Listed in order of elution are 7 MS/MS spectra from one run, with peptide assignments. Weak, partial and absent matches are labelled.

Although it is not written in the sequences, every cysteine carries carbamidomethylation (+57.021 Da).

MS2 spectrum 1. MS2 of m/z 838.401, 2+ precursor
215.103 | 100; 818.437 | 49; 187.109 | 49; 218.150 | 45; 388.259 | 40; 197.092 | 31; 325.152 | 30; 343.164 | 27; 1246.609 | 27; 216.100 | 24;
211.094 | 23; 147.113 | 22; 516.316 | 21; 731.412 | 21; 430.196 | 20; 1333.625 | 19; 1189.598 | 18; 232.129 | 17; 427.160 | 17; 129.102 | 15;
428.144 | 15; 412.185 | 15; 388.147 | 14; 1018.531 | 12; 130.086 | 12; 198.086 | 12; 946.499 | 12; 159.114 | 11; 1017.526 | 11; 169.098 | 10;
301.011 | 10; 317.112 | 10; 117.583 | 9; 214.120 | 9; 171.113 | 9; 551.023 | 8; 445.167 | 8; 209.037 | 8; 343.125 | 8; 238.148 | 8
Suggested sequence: (fo)-SVQSGGDAQSSQQGLAK 65%; or S(fo)VQSGGDAQSSQQGLAK 10%
The site of the modification is ambiguous.
Fragment ions, assuming the first: y1-H2O = 129.10, y1-NH3 = 130.09, y1 = 147.11, internal GL = 171.11, a2 = 187.11, b2-H2O = 197.09, internal QS-H2O = 198.09, b2 = 215.10, internal QS = 216.10, y2 = 218.15, internal SGGD = 317.11, b3-H2O = 325.15, b3 = 343.16, y4 = 388.26, b4-H2O = 412.19, b4 = 430.20, y5 = 516.32, y7 = 731.41, y8 = 818.44, y9 = 946.50, y10 = 1017.53, y10 M+1 = 1018.53, y12 = 1189.60, y13 = 1246.61, y14 = 1333.63

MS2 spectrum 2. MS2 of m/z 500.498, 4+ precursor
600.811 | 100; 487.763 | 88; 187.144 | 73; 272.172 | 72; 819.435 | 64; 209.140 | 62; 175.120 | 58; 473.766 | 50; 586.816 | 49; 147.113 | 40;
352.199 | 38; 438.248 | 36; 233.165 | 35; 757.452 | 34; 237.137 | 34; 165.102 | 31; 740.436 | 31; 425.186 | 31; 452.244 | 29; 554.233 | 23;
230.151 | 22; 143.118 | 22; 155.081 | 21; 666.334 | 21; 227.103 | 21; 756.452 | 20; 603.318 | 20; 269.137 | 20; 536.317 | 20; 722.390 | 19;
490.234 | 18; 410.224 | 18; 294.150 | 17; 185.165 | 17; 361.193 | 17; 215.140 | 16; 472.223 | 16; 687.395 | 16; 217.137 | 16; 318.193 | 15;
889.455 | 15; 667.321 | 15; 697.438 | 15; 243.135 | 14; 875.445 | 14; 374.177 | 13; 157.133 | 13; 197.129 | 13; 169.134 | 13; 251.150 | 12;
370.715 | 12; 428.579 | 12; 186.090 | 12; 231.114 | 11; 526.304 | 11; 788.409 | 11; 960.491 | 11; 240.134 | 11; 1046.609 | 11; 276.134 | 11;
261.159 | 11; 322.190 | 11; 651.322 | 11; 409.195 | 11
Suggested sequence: RLREQGYAPEMIEMM(ox)K selected as M+1 95%
Theoretical neutral mass: 1996.9533 Da
Fragment ions: y1 = 147.11, y2-CH4SO = 230.15, y2 = 294.15, y3-CH4SO = 361.19, b6(2+) = 370.72, internal EMI = 374.18, y3 = 425.19, b7(2+) = 452.24, b8(2+) = 487.76, y4-CH4SO = 490.23, y4 = 554.23, b10(2+) = 600.81, y5-CH4SO = 603.32, b11(2+) = 666.33, y5 = 667.32

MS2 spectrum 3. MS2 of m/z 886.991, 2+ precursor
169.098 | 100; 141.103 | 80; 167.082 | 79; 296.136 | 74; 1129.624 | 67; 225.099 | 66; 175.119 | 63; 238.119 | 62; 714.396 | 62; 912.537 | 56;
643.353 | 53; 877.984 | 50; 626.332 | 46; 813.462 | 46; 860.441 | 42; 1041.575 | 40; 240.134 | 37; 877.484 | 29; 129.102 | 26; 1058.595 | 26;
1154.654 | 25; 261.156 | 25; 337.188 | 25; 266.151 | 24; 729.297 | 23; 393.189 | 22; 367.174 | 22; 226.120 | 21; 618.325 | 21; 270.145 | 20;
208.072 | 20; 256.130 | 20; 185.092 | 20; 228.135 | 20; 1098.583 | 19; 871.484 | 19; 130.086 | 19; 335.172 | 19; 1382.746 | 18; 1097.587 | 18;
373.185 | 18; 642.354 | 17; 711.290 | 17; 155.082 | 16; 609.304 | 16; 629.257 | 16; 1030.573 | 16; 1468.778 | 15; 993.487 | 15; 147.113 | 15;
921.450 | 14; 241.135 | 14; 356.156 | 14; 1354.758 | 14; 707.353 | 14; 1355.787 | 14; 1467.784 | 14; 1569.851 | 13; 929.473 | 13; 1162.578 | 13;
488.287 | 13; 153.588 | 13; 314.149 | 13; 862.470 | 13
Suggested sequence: SSLSSRIEVVAPGVNTR selected as M+1 99%
Theoretical neutral mass: 1770.9588 Da; From protein: ATP synthase subunit alpha (atpA, A0A0K2G725)
Fragment ions: y1 = 175.12, internal APG = 226.12, b3-H2O = 270.15, y3-NH3 = 373.19, b6 = 618.33, y6-NH3 = 626.33, b13(2+) = 642.35, y6 = 643.35, y7 = 714.40, y8 = 813.46, b8 = 860.44, precursor-H2O(2+) = 877.48, precursor-NH3(2+) = 877.98, y9 = 912.54, y10 = 1041.58, b10 = 1058.60, b11 = 1129.62, y11 = 1154.65, b14 = 1382.75, y14-NH3 = 1467.78, y14-NH3 M+1 = 1468.78

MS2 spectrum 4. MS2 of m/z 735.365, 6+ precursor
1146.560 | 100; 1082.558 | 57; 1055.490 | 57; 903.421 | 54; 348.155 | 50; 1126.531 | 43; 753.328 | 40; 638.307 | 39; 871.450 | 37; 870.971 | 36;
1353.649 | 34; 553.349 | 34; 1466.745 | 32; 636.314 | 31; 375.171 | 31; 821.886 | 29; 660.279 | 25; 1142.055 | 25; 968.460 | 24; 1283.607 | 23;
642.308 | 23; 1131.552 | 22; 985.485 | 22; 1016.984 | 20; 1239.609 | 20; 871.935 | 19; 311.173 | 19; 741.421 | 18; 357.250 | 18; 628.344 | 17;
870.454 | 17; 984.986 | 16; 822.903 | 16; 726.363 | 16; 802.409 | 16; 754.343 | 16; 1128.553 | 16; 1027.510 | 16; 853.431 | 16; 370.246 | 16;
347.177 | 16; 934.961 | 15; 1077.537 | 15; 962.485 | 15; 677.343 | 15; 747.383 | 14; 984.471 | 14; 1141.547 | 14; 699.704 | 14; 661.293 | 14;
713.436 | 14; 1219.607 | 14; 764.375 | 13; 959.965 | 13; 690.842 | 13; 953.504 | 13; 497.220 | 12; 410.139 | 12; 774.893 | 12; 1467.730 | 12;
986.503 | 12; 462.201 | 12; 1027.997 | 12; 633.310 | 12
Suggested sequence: NM(ox)LSPAANFQARPTKNDHIEVWYTHLNLASSKDNWYR selected as M+3 50%; or NM(ox)LSPAANFQARPTKNDHIEVWYTHLN(deam)LASSKDNWYR selected as M+2 20%; or NM(ox)LSPAAN(deam)FQARPTKNDHIEVWYTHLNLASSKDNWYR selected as M+2 10%; or NM(ox)LSPAANFQARPTKN(deam)DHIEVWYTHLNLASSKDNWYR selected as M+2 5%
A deamidated peptide is hard to tell from a heavier isotope of the unmodified one.
From protein: Alginate export domain-containing protein (NITMOv2_4425, A0A0K2GIM6)
Fragment ions, assuming the first: b3-CH4SO = 311.17, a3 = 347.18, b3 = 375.17, b4 = 462.20, y4 = 638.31, y11(2+) = 677.34, y5 = 753.33, y13(2+) = 802.41, y7 = 968.46, y16(2+) = 1027.51, y8 = 1055.49, y9 = 1126.53, y18(2+) = 1141.55, y18(2+) M+1 = 1142.06, y10 = 1239.61, y11 = 1353.65, y12 = 1466.75

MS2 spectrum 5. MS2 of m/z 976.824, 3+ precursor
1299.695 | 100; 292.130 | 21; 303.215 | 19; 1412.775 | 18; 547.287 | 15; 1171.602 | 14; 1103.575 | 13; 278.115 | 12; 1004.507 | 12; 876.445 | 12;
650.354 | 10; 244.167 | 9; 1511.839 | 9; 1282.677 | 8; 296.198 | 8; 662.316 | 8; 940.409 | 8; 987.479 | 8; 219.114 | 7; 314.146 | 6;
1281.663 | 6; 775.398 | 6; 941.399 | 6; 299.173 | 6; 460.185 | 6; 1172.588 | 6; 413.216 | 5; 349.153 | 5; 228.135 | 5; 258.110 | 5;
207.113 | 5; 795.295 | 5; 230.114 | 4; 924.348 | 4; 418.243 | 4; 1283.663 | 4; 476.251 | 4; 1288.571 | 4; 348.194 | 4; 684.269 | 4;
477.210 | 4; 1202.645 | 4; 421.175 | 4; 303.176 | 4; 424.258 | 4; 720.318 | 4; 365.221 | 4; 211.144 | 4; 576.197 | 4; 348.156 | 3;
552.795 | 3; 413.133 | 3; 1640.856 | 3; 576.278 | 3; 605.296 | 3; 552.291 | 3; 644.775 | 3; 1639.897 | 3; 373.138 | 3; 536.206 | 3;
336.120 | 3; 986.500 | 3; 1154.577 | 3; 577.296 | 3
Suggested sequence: LAYQEDGYYNAQVIPVVQTLDEDRK selected as M+1 98%
Theoretical neutral mass: 2926.4349 Da; From protein: Outer membrane protein assembly factor BamA (NITMOv2_3540, A0A0K2GH52)
Fragment ions: internal IP = 211.14, internal QV = 228.14, internal QT = 230.11, internal QE = 258.11, internal YN = 278.12, internal YQ = 292.13, internal PVV = 296.20, internal AQV = 299.17, y2 = 303.22, internal NAQ = 314.15, internal DGY = 336.12, b3 = 348.19, internal YNA = 349.15, internal QED = 373.14, internal NAQV = 413.22, y3 = 418.24, internal YQE = 421.18, internal PVVQ = 424.26, b4 = 476.25, internal YNAQ = 477.21, y4 = 547.29, y9(2+) = 552.29, y9(2+) M+1 = 552.80, b5 = 605.30, y11(2+) = 650.35, y5 = 662.32, b6 = 720.32, y6 = 775.40, y7 = 876.45, b8 = 940.41, y8-H2O = 986.50, y8-NH3 = 987.48, y8 = 1004.51, y9 = 1103.58, y10 = 1202.65, y11-NH3 = 1282.68, y11 = 1299.70, y12 = 1412.78, y13 = 1511.84, y14 = 1639.90

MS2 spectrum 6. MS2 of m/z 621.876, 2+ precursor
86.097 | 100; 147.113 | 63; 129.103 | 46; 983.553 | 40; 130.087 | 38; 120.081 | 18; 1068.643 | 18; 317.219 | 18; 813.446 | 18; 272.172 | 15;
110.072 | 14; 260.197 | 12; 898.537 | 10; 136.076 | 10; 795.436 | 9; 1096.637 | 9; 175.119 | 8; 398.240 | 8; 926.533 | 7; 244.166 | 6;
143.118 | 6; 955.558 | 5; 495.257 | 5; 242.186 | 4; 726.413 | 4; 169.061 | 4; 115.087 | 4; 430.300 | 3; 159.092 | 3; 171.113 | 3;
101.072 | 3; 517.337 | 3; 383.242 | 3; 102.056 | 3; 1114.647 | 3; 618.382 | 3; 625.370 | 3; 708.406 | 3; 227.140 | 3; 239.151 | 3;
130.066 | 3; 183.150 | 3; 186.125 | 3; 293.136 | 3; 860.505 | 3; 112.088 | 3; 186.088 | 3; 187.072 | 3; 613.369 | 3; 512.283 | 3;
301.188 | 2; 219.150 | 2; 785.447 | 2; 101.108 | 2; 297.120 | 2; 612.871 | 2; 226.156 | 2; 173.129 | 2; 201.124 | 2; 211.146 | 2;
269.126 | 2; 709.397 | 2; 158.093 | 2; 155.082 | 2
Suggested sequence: (fo)-VVRELTSLGLK 90%
Theoretical neutral mass: 1241.7343 Da; From protein: Multifunctional fusion protein (rplJL, A0A0K2G9H7)
Fragment ions: imm(L/I) = 86.10, imm(K) = 101.11, imm(E) = 102.06, imm(R-NH3) = 112.09, y1-H2O = 129.10, y1-NH3 = 130.09, internal LG-CO = 143.12, y1 = 147.11, internal LG = 171.11, internal SL-CO = 173.13, internal SL = 201.12, b2 = 227.14, y2-H2O = 242.19, y2 = 260.20, y3 = 317.22, b3 = 383.24, y4 = 430.30, b4-NH3 = 495.26, b4 = 512.28, y5 = 517.34, precursor-H2O(2+) = 612.87, precursor-H2O(2+) M+1 = 613.37, y6 = 618.38, b5 = 625.37, b6-H2O = 708.41, b6 = 726.41, a7 = 785.45, b7-H2O = 795.44, b7 = 813.45, y8 = 860.51, a8 = 898.54, b8 = 926.53, a9 = 955.56, b9 = 983.55, a10 = 1068.64, b10 = 1096.64

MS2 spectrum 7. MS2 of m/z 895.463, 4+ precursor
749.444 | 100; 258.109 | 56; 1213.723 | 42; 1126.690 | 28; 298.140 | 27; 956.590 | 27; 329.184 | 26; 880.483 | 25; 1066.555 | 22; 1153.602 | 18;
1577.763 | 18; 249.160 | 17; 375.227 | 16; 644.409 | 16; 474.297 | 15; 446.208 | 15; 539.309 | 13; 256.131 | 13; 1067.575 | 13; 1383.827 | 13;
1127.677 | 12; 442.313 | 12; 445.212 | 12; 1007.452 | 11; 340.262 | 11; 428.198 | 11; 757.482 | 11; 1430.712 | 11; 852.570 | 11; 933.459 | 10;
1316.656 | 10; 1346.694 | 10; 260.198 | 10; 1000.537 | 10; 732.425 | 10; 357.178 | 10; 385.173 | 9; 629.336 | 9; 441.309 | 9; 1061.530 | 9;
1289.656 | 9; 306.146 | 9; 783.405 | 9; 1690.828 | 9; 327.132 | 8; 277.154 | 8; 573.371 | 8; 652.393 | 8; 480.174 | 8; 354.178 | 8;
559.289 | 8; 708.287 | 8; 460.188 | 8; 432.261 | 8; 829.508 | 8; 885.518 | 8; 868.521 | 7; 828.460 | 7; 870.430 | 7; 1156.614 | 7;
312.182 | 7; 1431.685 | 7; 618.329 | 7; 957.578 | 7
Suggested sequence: AEGVSPAEFLATATLWDKIFNYSWMPLNLHR selected as M+1 85%
Theoretical neutral mass: 3576.7864 Da; From protein: Uncharacterized protein (NITMOv2_0732, A0A0K2G884)
Fragment ions: internal SPA = 256.13, b3 = 258.11, internal PAE = 298.14, y2 = 312.18, a4 = 329.18, b4 = 357.18, y6(2+) = 375.23, internal SPAE = 385.17, internal PAEF = 445.21, y4 = 539.31, internal PAEFLA = 629.34, y5 = 652.39, y6-NH3 = 732.43, y6 = 749.44, y7 = 880.48, y8 = 1066.56, y9 = 1153.60, y10 = 1316.66, y11 = 1430.71, y12 = 1577.76, y13 = 1690.83

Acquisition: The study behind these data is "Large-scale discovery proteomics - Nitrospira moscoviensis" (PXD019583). The sample was sourced from Nitrospira moscoviensis. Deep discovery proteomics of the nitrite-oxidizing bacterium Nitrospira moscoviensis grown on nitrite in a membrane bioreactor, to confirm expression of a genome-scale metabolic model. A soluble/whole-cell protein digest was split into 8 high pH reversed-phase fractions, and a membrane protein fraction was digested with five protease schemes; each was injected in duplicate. Experimental condition: strain: M-1; genome: NZ_CP011801.1; material: cells; medium: NOB mineral salts medium with nitrite; setting: membrane bioreactor, steady state; extract: membrane protein fraction (DDM solubilised). Protease: trypsin. The spectra were recorded on Q Exactive.